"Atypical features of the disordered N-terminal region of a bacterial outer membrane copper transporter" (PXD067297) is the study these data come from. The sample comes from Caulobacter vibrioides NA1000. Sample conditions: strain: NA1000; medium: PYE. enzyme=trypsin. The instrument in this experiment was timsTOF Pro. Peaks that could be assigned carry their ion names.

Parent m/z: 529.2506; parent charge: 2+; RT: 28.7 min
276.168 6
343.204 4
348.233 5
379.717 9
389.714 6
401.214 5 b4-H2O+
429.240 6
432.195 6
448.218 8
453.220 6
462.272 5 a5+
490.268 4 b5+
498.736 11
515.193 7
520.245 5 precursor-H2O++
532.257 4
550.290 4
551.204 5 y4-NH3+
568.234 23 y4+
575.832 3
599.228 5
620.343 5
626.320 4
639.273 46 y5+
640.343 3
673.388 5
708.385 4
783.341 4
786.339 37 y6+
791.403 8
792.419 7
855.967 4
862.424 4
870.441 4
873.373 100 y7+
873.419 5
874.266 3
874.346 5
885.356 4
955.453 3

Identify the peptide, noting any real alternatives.
AISFAYDDR - 99%

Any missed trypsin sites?
No.